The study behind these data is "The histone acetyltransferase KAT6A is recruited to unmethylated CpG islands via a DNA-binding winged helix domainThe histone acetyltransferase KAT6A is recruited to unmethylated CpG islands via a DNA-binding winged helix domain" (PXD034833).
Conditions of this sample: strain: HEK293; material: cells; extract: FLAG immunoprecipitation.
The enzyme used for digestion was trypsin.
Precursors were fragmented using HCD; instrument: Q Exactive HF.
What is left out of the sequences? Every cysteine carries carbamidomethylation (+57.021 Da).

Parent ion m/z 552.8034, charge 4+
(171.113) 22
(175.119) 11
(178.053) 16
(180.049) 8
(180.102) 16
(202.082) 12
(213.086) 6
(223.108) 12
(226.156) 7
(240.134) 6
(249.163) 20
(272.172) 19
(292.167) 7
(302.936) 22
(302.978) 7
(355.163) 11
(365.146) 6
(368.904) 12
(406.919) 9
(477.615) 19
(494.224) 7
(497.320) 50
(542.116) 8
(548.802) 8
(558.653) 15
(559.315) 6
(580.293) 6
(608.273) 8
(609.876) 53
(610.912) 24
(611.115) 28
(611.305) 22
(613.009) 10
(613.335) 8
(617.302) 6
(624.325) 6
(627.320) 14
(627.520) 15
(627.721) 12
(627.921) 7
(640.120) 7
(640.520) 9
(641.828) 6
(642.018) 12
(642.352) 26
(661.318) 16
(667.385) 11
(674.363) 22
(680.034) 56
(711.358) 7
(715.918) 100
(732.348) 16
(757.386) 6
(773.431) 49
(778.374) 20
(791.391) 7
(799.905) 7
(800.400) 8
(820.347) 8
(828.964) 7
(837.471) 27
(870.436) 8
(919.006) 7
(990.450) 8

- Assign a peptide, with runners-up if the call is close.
  GLNSYKDPDNPGRIALPKPR (near certain, 99%)

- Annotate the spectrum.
  171.113  b2
175.119  y1
202.082  internal-NS
213.086  internal-DP
226.156  internal-PK
249.163  y4^2+
272.172  y2
292.167  internal-YK
355.163  b4-17
365.146  internal-NSY
368.904  y10^3+
406.919  y11^3+
477.615  y13^3+
494.224  internal-SYKD
497.320  y4
558.653  y15^3+
609.876  y11^2+
613.009  y16^3+
642.018  y17^3+
642.352  y17^3+ isotope
667.385  y12^2+
680.034  y18^3+
715.918  y13^2+
773.431  y14^2+
778.374  b7
791.391  b15-17^2+
799.905  b15^2+
800.400  b15^2+ isotope
828.964  y15-17^2+
837.471  y15^2+
919.006  y16^2+
990.450  b9

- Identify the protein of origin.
  Histone acetyltransferase KAT6A (KAT6A, Q92794), residues 67 to 86.

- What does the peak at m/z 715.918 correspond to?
  The peak at m/z 715.918 comes from y13^2+, that is, the last 13 residues (PDNPGRIALPKPR), charge 2+.

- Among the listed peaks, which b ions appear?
  b2, b7, b9 and b15.